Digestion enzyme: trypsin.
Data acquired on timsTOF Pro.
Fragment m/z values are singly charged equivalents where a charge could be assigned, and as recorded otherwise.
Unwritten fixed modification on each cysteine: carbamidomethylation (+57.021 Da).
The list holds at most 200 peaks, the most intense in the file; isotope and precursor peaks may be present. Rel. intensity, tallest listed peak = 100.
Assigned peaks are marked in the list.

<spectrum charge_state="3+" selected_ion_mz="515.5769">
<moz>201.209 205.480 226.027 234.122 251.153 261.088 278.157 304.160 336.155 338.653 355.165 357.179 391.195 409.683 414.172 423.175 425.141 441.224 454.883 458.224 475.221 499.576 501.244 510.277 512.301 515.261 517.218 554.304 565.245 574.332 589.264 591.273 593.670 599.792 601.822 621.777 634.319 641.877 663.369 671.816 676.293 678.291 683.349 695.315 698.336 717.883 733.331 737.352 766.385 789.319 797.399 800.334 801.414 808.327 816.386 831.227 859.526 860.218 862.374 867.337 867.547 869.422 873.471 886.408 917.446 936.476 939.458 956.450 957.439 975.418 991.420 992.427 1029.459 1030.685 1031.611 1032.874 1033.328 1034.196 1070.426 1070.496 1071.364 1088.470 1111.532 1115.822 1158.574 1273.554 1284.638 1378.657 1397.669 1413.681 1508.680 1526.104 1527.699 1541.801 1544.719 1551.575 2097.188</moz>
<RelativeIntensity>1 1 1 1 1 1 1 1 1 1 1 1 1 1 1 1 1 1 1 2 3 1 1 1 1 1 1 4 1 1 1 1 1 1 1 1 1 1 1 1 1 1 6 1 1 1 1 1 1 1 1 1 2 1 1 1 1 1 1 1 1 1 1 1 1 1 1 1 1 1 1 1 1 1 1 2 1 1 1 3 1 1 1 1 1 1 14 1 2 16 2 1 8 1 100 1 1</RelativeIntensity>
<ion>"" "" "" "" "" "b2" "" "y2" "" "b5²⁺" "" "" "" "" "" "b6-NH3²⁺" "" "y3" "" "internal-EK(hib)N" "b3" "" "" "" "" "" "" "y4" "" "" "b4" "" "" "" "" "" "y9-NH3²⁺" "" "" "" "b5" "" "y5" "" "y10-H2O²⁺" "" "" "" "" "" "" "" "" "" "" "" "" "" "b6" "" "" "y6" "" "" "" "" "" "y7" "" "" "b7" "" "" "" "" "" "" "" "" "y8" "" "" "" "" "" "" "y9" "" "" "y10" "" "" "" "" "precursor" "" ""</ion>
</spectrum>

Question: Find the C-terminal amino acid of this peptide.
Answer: Arginine, R.

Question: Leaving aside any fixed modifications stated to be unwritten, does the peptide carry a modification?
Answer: Yes, as follows: hydroxyisobutyrylation on K3.

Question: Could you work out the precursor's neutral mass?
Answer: Result 1543.709 Da; calc: (m/z − 1.00728) × 3.

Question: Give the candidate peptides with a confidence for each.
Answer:
1. MEK(hib)NSWELHER | 90%

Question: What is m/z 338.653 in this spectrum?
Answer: At m/z 338.653 the ion is b5²⁺, which denotes the first 5 residues (MEKNS), charge 2+.

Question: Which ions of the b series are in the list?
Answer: b2, b3, b4, b5, b6 and b7.